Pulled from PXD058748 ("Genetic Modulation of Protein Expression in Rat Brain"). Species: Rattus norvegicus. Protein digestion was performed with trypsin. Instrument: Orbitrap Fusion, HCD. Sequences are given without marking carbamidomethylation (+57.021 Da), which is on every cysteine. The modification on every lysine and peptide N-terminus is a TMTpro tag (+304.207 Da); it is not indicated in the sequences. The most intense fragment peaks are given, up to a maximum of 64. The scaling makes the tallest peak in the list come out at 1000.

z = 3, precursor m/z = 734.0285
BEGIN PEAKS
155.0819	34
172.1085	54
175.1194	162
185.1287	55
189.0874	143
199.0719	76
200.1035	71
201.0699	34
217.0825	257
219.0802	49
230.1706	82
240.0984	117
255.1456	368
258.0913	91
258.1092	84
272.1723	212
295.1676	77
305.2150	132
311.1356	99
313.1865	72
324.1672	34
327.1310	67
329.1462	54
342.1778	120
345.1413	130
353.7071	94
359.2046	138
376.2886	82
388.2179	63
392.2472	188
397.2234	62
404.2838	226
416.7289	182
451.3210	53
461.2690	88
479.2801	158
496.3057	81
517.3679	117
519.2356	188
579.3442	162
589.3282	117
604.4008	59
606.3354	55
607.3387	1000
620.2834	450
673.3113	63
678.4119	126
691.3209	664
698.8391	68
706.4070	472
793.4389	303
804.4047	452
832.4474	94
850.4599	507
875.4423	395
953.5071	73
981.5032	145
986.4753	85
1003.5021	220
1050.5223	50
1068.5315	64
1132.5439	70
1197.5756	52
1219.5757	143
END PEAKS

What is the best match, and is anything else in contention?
{"SSQVSGMSEQALATCSPR": "firm"}

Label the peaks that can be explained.
y1+ at 175.1194, y2+ at 272.1723, y3+ at 359.2046, y4+ at 519.2356, y5+ at 620.2834, y6+ at 691.3209, y7+ at 804.4047, y8+ at 875.4423, y9+ at 1003.5021, y10+ at 1132.5439, y11+ at 1219.5757, b1+ at 392.2472, b2+ at 479.2801, b3+ at 607.3387, b4+ at 706.4070, b5+ at 793.4389, b6+ at 850.4599, b7+ at 981.5032, b8+ at 1068.5315, b9+ at 1197.5756, y2-NH3+ at 255.1456, y3-NH3+ at 342.1778, y6-H2O+ at 673.3113, y9-NH3+ at 986.4753, b2-H2O+ at 461.2690, b3-H2O+ at 589.3282, b6-H2O+ at 832.4474, b8-H2O+ at 1050.5223, a3+ at 579.3442, a4+ at 678.4119, a7+ at 953.5071, internal QA-CO at 172.1085, internal AL at 185.1287, internal SE-CO at 189.0874, internal SE-H2O at 199.0719, internal QA at 200.1035, internal MS-H2O at 201.0699, internal SE at 217.0825, internal MS at 219.0802, internal EQ-H2O at 240.0984, internal EQ at 258.1092, internal EQA-H2O at 311.1356, internal QAL at 313.1865, internal SEQ-H2O at 327.1310, internal EQA at 329.1462, internal SEQ at 345.1413, tag ion at 305.2150

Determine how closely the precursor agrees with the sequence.
The calculated m/z comes out at 734.0268, for an error of +2.4 ppm.

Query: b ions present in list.
b1, b2, b3, b4, b5, b6, b7, b8 and b9.

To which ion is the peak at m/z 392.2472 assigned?
The m/z 392.2472 peak is b1+, meaning the first residue (S), charge 1+.